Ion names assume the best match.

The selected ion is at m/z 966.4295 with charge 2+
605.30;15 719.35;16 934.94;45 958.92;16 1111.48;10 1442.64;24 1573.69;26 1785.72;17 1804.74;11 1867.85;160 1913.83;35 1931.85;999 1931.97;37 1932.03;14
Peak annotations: 605.30 (y5) | 719.35 (y6) | 1442.64 (y12) | 1573.69 (y13) | 1785.72 (b16) | 1931.85 (p)
Leading candidate: GGMIMM[+15.9949]GKDFENTYGHK (very likely)
PTMs: oxidation on M6; Chemical formula: C82H126N22O26S3; Bonds covered: 5 of 16; Protein: Serine hydroxymethyltransferase (glyA, A0A3M7TFI4); Taxon: Chryseobacterium nematophagum

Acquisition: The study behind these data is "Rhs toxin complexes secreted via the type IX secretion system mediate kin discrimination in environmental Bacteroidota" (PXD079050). Organism: Chryseobacterium nematophagum. Conditions of this sample: material: culture supernatant (secreted proteins); time: overnight culture; extract: TCA precipitation. Digestion was done with trypsin. Tandem mass spectra were obtained on timsTOF HT.